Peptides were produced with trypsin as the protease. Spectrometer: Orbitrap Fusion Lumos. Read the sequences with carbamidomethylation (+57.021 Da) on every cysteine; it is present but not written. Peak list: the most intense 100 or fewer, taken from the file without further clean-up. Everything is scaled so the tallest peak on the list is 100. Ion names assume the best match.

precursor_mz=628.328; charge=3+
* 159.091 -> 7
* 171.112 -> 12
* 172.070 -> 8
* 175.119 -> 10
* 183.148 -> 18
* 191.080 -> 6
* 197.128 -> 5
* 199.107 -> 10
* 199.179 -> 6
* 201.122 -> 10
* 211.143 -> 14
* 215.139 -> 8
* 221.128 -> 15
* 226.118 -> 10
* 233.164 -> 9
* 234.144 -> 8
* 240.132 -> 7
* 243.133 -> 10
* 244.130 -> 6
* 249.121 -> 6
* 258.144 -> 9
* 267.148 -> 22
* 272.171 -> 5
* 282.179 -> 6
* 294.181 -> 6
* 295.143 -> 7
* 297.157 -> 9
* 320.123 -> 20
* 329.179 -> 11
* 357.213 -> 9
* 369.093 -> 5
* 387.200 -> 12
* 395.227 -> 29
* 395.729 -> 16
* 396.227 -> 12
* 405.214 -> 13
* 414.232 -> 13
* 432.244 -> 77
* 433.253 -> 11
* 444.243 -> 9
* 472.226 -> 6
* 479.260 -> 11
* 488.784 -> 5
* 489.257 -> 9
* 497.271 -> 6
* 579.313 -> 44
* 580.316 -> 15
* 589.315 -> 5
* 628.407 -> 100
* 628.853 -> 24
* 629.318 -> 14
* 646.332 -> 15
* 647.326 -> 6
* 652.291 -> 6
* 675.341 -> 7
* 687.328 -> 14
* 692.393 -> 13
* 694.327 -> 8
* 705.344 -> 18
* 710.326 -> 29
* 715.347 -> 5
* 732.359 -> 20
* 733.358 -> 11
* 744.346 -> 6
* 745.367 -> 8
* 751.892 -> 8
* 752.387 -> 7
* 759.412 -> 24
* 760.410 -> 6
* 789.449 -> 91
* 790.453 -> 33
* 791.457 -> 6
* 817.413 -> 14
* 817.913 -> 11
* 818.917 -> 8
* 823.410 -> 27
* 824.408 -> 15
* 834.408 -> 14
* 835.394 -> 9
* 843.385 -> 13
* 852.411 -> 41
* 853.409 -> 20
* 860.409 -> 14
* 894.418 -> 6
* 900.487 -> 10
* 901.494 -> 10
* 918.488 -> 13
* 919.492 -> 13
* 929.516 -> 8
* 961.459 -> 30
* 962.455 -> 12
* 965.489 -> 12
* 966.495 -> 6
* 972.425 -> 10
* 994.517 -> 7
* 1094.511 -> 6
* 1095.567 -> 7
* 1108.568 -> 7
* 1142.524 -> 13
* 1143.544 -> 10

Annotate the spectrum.
y2 +SK	234.14
y4 +PT	432.24
y5 +F	579.31
y6 +I	692.39
y7 +P	789.45
y7++	395.23
y8 +E	918.49
b2 +DK	244.13
b3 +I	357.21
b4 +S	444.24
b7 +SSS	705.34
b8 +F	852.41
b9 +I	965.49
y4-H2O	414.23
y8-H2O	900.49
b2-H2O	226.12
b7-H2O	687.33
b8-H2O	834.41
a8	824.41
y7++ iso1	395.73
y7++ iso2	396.23
y5 iso1	580.32
y7 iso1	790.45
y7 iso2	791.46
b8 iso1	853.41
y8-H2O iso1	901.49
y8 iso1	919.49
b9 iso1	966.50

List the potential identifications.
DKISSSSFIEPIFPTSK
Probability: 99%
Runners-up: none close

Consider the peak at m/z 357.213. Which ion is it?
m/z 357.213 is due to b3, that is, the first 3 residues (DKI), charge 1+.

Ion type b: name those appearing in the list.
b2, b3, b4, b7, b8 and b9.

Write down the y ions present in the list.
y2, y4, y5, y6, y7 and y8.